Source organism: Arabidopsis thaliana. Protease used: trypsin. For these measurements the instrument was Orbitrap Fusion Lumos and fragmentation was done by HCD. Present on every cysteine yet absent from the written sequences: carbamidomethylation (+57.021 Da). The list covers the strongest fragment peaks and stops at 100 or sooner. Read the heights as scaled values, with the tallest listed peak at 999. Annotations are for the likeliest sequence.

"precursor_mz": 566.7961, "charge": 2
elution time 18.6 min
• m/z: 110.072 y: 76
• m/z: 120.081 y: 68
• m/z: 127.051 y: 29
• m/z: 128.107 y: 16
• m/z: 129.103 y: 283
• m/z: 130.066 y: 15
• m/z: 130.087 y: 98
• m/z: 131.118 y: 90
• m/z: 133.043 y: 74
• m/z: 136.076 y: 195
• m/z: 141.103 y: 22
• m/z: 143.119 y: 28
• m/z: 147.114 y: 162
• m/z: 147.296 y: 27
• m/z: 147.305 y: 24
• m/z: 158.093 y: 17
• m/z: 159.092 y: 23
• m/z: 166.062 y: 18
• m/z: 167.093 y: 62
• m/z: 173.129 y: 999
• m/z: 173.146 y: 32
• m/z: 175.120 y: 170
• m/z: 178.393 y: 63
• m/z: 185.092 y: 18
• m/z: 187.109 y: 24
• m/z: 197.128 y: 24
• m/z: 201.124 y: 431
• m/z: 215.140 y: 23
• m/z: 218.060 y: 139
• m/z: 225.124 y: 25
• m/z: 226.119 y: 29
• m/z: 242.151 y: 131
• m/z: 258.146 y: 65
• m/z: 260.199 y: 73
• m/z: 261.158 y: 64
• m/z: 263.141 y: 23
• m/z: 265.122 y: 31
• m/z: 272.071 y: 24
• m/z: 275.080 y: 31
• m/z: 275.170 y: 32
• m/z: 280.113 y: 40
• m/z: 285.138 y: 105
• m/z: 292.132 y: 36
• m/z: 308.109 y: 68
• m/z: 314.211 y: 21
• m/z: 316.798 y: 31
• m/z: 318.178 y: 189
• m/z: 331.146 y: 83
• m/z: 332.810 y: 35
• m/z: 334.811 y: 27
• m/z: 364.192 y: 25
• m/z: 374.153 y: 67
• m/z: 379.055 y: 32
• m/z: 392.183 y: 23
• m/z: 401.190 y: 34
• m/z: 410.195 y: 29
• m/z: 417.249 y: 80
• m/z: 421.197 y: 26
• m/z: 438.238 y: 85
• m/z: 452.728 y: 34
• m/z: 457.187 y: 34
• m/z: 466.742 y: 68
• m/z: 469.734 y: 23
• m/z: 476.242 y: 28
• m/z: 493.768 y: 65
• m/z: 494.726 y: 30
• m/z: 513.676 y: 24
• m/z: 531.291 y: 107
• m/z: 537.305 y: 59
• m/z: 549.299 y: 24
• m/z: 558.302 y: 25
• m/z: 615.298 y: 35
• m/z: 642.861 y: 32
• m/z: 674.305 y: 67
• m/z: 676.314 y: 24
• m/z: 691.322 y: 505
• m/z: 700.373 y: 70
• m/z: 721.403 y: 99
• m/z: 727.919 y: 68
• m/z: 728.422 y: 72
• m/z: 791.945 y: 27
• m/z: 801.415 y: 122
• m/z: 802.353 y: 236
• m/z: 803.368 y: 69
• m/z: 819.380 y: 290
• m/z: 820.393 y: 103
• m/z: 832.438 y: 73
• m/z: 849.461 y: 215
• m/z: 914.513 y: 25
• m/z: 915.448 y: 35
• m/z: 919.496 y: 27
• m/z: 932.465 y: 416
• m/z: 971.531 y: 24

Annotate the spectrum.
ion	m/z
y1	147.114
y2	261.158
y3	318.178
y4	417.249
y5	531.291
y6	691.322
y7	819.380
y7++	410.195
y8	932.465
y8++	466.742
b2	201.124
b3	314.211
y1-H2O	129.103
y1-NH3	130.087
y6-NH3	674.305
y7-NH3	802.353
y8-NH3	915.448
a2	173.129
LQ internal	242.151
CN internal	275.080
CNV internal	374.153
imm C(cam)	133.043

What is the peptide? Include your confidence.
SILQCNVGNK (0.99)